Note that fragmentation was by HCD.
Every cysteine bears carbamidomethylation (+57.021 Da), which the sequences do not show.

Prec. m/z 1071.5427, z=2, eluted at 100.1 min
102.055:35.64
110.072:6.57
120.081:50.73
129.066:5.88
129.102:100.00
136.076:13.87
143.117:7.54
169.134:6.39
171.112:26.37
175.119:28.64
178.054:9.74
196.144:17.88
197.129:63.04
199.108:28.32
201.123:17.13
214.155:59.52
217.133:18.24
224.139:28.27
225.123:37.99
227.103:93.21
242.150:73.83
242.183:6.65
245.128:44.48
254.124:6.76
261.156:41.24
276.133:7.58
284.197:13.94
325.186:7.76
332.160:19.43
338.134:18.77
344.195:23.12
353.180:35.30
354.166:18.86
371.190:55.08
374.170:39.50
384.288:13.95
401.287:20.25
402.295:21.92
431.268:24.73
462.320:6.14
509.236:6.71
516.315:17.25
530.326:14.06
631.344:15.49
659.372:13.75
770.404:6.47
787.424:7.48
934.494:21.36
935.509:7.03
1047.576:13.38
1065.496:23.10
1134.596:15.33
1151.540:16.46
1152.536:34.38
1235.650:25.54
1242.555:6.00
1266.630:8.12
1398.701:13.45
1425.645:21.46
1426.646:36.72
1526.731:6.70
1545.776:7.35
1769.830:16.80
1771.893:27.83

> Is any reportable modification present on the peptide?
No.

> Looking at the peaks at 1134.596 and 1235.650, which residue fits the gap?
The two peaks differ by 101.054; this matches threonine (T), residue mass 101.048.

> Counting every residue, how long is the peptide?
Peptide length = 18 residues.

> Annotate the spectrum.
261.156 -> y2 +KN; 431.268 -> y4 +GL; 530.326 -> y5 +V; 659.372 -> y6 +E; 787.424 -> y7 +Q; 934.494 -> y8 +F; 1047.576 -> y9 +L; 1134.596 -> y10 +S; 1235.650 -> y11 +T; 1398.701 -> y12 +Y; 1545.776 -> y13 +F; 1771.893 -> y15 +PE; 242.150 -> b2 +QL; 371.190 -> b3 +E; 770.404 -> y7-NH3; 224.139 -> b2-H2O; 225.123 -> b2-NH3; 353.180 -> b3-H2O; 354.166 -> b3-NH3; 214.155 -> a2; 374.170 -> int PEF; 102.055 -> Imm-E; 120.081 -> Imm-F; 136.076 -> Imm-Y

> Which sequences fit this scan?
- QLEPEFYTSLFQEVGLKN (almost certain, 99%)

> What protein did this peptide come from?
Ral GTPase-activating protein subunit beta (RALGAPB, Q86X10), residues 1474 to 1491.

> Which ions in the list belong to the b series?
b2 and b3.

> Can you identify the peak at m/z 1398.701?
The identity of the m/z 1398.701 peak is y12: the last 12 residues (YTSLFQEVGLKN), charge 1+.